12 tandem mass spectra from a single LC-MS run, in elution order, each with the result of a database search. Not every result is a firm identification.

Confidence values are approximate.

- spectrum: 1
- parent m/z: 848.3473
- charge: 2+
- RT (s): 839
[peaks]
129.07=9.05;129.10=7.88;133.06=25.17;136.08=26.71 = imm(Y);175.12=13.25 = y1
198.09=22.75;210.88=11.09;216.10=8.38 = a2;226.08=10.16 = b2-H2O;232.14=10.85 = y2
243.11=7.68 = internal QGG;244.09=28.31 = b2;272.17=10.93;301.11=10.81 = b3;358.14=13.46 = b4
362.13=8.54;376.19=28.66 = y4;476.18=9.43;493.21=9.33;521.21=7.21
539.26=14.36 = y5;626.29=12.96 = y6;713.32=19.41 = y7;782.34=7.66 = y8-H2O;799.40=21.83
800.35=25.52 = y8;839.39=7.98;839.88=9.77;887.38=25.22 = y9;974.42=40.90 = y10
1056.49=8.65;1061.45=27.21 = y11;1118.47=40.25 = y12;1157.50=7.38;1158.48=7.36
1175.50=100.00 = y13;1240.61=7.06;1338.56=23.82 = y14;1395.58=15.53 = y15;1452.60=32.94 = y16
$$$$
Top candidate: N(deam)QGGYGGSSSSSSYGSGR 0.90; or NQ(deam)GGYGGSSSSSSYGSGR 0.10
Mods: deamidation on N1
Monoisotopic mass: 1694.6768 Da
Precursor mass error: +1.9 ppm
Matched intensity: 74%
Neutral mass: 1694.680 Da

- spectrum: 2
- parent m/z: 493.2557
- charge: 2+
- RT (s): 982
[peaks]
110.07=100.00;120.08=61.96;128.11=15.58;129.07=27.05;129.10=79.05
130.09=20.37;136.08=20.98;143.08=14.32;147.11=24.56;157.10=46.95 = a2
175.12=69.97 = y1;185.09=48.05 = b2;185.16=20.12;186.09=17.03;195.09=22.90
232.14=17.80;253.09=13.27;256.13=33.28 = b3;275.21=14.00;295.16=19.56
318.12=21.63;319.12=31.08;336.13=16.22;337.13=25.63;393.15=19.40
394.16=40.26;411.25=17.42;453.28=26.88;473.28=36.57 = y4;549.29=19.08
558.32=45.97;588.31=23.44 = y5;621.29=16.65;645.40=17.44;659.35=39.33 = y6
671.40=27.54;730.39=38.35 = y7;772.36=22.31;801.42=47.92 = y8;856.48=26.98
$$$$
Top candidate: (ac)-AAAAADLANR 0.80
Neutral mass: 984.497 Da

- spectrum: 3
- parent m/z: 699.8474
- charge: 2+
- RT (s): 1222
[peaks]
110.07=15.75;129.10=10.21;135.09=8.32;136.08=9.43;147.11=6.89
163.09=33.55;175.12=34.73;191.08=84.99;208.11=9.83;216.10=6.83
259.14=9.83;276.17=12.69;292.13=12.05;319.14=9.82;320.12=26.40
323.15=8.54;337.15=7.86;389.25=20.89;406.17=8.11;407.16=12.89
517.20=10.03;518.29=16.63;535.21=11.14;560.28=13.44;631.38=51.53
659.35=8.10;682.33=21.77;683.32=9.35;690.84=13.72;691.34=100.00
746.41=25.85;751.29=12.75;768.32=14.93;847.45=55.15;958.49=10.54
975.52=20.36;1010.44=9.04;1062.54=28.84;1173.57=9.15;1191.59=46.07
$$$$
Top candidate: no peptide assigned
Neutral mass: 1397.680 Da

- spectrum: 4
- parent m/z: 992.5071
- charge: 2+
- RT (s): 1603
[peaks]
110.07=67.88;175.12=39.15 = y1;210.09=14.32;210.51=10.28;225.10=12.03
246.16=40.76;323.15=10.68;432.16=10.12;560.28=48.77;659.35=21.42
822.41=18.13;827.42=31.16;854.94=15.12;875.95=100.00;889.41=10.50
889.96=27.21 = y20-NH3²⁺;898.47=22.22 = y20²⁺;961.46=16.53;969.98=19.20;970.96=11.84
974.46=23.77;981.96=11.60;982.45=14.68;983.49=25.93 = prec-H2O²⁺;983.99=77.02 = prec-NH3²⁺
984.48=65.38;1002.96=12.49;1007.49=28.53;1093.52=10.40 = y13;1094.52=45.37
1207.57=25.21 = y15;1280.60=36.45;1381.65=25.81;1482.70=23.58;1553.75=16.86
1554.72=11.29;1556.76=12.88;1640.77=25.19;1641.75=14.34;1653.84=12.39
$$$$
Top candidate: GMPPPLR(me2)GGPGGPGGPGGPMGR 0.35
Neutral mass: 1983.000 Da

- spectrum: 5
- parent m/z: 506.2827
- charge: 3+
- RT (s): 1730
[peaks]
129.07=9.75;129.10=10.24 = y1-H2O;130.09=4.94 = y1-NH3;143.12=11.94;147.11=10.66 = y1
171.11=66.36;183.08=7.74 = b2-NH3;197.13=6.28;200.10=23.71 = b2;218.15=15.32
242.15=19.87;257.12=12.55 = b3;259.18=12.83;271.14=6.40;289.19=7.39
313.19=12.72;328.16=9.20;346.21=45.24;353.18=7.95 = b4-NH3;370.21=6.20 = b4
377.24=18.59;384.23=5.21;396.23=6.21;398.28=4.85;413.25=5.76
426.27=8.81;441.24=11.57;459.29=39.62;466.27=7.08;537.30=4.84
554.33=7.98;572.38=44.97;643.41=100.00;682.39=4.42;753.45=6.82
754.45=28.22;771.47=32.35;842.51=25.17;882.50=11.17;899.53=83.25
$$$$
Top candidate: QAGIRVIMITGDNK at M+1 0.60
Neutral mass: 1515.826 Da (M+1 peak)

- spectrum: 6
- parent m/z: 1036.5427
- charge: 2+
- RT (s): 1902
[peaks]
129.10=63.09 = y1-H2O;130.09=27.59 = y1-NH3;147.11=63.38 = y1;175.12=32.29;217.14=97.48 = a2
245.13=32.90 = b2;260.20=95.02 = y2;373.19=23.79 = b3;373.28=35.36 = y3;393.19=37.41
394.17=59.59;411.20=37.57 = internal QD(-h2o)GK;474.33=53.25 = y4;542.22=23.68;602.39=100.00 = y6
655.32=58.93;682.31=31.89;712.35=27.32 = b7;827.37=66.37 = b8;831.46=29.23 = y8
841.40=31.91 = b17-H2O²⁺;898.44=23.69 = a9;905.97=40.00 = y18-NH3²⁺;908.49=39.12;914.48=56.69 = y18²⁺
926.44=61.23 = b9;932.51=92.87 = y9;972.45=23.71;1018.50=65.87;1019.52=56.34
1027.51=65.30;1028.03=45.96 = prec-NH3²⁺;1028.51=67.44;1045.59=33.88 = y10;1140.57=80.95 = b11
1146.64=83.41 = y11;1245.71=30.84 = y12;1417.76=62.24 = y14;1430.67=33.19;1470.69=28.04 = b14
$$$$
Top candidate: MIQD(-h2o)GKGDVTITNDGATILK 0.85
Mods: dehydration on D4
Monoisotopic mass: 2071.0620 Da
Precursor mass error: +4.3 ppm
Matched intensity: 71%
Protein match: T-complex protein 1 subunit delta (CCT4, P50991)
Neutral mass: 2071.071 Da

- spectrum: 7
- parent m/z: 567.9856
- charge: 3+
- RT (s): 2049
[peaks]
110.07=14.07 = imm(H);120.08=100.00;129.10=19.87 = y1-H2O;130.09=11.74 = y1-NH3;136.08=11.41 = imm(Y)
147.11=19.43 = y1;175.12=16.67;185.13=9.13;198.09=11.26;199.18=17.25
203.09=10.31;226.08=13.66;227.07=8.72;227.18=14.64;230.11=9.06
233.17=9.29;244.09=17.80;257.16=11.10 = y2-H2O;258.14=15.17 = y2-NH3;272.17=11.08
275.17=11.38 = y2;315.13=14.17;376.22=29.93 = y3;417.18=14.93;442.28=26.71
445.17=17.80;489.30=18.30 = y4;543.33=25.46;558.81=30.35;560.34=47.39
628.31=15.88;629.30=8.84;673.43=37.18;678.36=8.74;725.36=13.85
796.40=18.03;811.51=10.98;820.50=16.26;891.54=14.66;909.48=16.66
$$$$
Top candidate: HTYLANGQTKVLTQK 0.80
Neutral mass: 1700.935 Da

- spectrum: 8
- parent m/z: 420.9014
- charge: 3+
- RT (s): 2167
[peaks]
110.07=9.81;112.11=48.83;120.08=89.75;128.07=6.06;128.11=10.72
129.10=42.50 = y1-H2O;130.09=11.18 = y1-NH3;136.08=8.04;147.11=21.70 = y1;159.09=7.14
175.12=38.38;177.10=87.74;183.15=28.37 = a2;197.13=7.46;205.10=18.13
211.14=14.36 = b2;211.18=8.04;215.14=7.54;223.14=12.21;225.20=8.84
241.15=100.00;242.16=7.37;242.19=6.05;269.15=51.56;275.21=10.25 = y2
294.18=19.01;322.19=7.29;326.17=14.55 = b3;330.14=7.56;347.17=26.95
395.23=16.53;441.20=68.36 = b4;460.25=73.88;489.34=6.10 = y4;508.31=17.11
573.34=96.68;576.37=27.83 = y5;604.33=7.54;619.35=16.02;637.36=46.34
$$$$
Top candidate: (+26)-ALDDMISTLKK 0.85
Mods: an acetaldehyde adduct on the N-terminus
Monoisotopic mass: 1259.6795 Da
Precursor mass error: +2.3 ppm
Matched intensity: 22%
Protein match: T-complex protein 1 subunit gamma (CCT3, P49368)
Neutral mass: 1259.682 Da

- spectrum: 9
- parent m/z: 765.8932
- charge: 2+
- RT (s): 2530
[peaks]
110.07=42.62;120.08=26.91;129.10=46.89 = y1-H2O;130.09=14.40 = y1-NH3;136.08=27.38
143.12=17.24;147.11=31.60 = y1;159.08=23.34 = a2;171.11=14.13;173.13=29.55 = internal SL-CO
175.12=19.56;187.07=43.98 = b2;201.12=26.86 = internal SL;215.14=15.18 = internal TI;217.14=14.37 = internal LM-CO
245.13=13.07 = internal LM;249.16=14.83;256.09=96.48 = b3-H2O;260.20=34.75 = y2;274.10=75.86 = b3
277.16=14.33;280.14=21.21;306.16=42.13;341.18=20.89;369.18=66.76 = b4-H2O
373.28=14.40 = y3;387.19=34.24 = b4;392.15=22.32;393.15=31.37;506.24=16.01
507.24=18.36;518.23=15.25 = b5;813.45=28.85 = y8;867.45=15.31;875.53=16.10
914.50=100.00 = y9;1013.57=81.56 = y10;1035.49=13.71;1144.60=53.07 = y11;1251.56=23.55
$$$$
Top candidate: DASLMVTND(-h2o)GATILK 0.50; or DASLMVTNDGAT(-h2o)ILK 0.30
Protein match: T-complex protein 1 subunit beta (CCT2, P78371)
Neutral mass: 1529.772 Da

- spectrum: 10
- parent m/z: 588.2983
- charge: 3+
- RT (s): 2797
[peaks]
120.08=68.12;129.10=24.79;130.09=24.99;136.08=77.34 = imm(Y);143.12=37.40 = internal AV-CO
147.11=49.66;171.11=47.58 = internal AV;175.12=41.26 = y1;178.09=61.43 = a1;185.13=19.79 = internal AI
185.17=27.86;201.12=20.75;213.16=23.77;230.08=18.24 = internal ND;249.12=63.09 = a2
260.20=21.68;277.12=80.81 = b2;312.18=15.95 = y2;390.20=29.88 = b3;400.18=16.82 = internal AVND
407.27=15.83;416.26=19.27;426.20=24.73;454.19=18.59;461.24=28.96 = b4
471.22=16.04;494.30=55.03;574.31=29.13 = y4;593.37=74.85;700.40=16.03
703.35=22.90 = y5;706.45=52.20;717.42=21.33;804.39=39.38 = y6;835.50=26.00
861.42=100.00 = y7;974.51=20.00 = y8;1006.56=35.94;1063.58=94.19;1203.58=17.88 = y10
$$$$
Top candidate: (ac)-YAIAVNDLGTEYVHR 0.85
Mods: acetylation on the N-terminus
Monoisotopic mass: 1761.8686 Da
Precursor mass error: +2.5 ppm
Matched intensity: 51%
Protein match: Glutaminase kidney isoform, mitochondrial (GLS, O94925)
Neutral mass: 1761.873 Da

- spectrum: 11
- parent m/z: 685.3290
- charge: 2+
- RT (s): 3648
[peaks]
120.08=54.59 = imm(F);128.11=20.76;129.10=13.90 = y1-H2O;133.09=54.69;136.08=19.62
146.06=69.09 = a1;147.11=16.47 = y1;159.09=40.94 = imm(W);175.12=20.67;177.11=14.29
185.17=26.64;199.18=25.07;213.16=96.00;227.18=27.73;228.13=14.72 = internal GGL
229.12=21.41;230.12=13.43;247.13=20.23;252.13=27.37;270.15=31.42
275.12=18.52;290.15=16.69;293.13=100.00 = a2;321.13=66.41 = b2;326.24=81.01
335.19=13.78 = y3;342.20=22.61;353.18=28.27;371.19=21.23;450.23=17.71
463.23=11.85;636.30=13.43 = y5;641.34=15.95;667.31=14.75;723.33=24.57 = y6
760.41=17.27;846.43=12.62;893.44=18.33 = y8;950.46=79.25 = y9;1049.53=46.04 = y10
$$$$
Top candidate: (ac)-MFVGGLSWDTSK 0.75
Neutral mass: 1368.643 Da

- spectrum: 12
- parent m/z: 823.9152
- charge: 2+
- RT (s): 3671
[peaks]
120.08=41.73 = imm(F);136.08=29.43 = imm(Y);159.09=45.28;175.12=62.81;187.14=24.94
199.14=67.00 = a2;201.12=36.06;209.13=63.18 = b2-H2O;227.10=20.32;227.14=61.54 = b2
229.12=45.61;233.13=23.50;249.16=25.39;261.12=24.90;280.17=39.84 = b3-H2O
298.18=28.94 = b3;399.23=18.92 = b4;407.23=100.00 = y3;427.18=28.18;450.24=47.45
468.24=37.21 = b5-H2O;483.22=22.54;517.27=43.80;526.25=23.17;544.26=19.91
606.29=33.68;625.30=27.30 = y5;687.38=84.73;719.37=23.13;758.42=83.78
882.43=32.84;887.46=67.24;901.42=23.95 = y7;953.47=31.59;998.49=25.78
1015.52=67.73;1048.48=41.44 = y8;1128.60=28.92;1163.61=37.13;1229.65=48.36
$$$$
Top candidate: (+26)-ISATSIFFESMPYK 0.90
Mods: an acetaldehyde adduct on the N-terminus
Monoisotopic mass: 1645.8062 Da
Precursor mass error: +5.9 ppm
Matched intensity: 35%
Neutral mass: 1645.816 Da

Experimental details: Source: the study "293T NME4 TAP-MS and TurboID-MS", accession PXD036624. In terms of species, the sample is from Homo sapiens. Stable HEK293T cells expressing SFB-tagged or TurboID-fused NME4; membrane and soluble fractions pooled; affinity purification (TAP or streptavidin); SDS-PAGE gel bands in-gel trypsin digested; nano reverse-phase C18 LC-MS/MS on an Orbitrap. Experimental condition: strain: HEK293T; material: cells; treatment: bait: NME4. Enzyme: trypsin. Data were collected with HCD fragmentation on Q Exactive HF.